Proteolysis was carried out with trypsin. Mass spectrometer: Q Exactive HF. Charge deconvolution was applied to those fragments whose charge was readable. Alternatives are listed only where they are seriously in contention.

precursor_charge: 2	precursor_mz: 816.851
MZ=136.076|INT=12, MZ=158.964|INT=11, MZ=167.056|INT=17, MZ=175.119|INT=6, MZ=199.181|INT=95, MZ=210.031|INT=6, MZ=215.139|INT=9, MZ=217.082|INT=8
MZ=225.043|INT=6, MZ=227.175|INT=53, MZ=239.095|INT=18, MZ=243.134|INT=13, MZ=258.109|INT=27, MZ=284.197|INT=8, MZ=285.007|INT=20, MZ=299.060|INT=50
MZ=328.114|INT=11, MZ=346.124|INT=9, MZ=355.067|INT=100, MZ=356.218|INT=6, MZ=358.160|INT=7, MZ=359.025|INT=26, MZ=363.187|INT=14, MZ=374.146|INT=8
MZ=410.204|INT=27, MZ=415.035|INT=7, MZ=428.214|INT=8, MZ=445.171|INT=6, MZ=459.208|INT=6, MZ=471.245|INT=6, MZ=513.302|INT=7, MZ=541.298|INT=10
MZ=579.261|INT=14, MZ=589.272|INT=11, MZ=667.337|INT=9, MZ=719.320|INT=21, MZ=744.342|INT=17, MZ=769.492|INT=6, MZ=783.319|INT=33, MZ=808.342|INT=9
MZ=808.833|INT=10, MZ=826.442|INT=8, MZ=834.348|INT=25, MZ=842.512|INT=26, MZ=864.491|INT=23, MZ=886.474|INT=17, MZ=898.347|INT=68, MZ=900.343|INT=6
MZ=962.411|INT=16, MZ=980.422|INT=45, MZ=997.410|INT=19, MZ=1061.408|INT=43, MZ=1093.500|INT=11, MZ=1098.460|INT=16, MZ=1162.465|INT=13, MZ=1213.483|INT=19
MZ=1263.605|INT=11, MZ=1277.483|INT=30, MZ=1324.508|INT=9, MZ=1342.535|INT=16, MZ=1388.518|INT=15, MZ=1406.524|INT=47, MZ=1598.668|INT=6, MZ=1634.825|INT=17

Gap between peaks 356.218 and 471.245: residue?
The step is 115.027; aspartate (D) has residue mass 115.027 and matches it.

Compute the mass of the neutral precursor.
1631.687 Da, from (m/z − 1.00728) × 2.

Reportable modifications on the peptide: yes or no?
Yes. The peptide carries the following: deamidation on N7 and oxidation on M9.

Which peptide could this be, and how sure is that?
ILEDTYN(deam)GM(ox)SESEK
Estimated probability: 0.99
Could also be: nothing close

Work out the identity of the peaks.
| m/z | ion |
|---|---|
| 136.076 | imm. Y |
| 199.181 | a2 |
| 227.175 | b2 |
| 328.114 | internal EDT-18 |
| 346.124 | internal EDT |
| 356.218 | b3 |
| 358.160 | internal LED |
| 363.187 | y3 |
| 459.208 | internal LEDT |
| 471.245 | b4 |
| 579.261 | y5 |
| 719.320 | y7-64 |
| 783.319 | y7 |
| 808.342 | prec-17(2+) |
| 834.348 | y8-64 |
| 898.347 | y8 |
| 997.410 | y9-64 |
| 1061.408 | y9 |
| 1098.460 | y10-64 |
| 1162.465 | y10 |
| 1213.483 | y11-64 |
| 1277.483 | y11 |
| 1342.535 | y12-64 |
| 1388.518 | y12-18 |
| 1406.524 | y12 |

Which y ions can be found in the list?
y3, y5, y7, y8, y9, y10, y11 and y12.

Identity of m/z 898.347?
m/z 898.347 is assigned as y8, that is, the last 8 residues (NGMSESEK), charge 1+.